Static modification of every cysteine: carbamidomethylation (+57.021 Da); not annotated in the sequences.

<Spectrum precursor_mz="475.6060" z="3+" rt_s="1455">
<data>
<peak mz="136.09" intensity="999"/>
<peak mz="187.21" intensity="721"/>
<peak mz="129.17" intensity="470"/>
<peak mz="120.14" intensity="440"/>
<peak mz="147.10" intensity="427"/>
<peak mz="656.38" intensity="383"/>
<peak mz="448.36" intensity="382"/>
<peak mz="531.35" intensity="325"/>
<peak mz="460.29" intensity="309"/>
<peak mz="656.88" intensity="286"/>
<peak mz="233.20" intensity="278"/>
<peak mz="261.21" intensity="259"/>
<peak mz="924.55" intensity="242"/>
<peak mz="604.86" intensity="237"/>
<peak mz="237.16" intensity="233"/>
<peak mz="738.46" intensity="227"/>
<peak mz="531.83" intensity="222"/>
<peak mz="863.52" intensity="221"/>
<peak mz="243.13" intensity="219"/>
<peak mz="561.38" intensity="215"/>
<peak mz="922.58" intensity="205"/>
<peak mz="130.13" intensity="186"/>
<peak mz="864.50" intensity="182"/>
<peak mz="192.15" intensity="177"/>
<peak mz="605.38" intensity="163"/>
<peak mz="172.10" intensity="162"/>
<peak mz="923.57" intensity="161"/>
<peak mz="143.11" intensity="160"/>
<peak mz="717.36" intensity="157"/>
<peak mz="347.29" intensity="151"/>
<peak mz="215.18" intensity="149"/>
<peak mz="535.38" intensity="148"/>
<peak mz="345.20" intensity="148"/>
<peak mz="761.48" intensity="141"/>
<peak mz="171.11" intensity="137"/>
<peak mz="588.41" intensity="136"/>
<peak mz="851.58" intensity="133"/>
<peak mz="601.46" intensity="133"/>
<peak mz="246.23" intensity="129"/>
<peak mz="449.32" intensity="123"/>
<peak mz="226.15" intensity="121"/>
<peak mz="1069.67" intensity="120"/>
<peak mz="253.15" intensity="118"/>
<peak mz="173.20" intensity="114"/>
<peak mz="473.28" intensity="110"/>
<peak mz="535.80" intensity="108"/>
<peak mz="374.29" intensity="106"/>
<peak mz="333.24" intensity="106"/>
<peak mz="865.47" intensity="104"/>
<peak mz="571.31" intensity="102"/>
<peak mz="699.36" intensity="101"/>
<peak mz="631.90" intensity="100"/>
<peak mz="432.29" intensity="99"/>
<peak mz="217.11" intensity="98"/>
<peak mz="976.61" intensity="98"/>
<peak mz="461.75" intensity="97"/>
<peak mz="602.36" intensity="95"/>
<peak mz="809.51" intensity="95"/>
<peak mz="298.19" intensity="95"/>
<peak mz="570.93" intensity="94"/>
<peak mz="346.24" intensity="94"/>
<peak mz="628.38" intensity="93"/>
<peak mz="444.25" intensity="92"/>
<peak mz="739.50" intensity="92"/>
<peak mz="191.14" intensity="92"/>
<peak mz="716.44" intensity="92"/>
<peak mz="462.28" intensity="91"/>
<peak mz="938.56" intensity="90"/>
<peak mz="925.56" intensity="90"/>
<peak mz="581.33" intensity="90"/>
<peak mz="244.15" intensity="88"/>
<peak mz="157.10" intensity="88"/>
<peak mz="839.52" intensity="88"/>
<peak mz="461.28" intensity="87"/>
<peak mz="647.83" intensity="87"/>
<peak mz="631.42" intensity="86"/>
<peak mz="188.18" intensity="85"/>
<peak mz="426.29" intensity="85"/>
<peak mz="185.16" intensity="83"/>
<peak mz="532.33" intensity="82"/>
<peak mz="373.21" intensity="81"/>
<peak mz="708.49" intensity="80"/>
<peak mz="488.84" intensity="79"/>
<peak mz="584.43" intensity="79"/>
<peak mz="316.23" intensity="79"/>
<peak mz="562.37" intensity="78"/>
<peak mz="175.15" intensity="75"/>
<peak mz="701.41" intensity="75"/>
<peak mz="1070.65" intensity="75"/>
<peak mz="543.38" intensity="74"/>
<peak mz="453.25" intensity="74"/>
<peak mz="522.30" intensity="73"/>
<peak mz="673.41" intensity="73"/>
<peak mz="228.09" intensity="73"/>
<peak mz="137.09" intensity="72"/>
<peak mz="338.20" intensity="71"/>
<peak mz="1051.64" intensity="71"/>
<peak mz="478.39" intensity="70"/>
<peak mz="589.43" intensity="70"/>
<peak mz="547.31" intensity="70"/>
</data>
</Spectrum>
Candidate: IGNAFALHQVLNK, 99%
Modifications: none
Explained intensity: 27%
Cleavages seen: 12 of 12
Labelled peaks: 147.10: y1; 261.21: y2; 374.29: y3; 473.28: y4; 601.46: y5; 738.46: y6; 851.58: y7; 426.29: y7++; 922.58: y8; 461.75: y8++; 1069.67: y9; 535.38: y9++; 570.93: y10++; 656.38: y12++; 171.11: b2; 1051.64: b10; 129.17: y1-H2O; 584.43: y5-NH3; 338.20: b4-H2O; 143.11: a2 or b3++; 120.14: Imm-F; 739.50: y6 iso1; 1070.65: y9 iso1

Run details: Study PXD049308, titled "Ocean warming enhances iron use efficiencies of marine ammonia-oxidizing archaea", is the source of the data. Origin (species): Nitrosopumilus maritimus SCM1. Sample details: strain: SCM1; material: whole cells; medium: trace metal clean medium with 1 mM ammonia. The digest was prepared with trypsin. Acquisition instrument: Orbitrap Fusion. The fragment scans are low resolution (about ±0.5 m/z).